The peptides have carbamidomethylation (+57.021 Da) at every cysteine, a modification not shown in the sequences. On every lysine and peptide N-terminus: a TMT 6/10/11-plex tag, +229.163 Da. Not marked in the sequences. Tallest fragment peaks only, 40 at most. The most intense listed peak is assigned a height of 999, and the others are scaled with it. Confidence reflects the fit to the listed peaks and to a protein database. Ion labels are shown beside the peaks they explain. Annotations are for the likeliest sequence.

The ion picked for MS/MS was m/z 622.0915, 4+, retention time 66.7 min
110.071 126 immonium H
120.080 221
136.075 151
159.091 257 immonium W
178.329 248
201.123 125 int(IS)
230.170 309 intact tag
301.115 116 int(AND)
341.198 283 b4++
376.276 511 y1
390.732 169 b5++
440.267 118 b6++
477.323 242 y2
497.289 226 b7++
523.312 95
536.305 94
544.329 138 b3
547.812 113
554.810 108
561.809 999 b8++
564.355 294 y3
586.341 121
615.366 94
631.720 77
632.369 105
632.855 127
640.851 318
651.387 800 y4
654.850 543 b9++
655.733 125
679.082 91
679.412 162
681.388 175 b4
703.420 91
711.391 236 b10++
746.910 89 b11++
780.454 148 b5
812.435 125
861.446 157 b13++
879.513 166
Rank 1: SNIHVVNEWIANDISSTK
Conf.: confident
Mods: only the fixed ones
Molecular formula: C104[13C]8H179N27[15N]2O34
Matched intensity: 70%
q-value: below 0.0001
Protein: Nicotinamide/nicotinic acid mononucleotide adenylyltransferase 1 (NMNAT1, Q9HAN9)
Organism: Homo sapiens
Order taken from the database: S1-I3, N12-D13

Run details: Organism of origin: Homo sapiens. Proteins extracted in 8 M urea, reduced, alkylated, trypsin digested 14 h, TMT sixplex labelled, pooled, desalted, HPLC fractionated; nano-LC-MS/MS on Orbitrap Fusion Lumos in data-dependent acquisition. The sample: material: cultured cells. Protease for the digest: trypsin. Fragmentation by HCD; spectra measured on Orbitrap Fusion Lumos.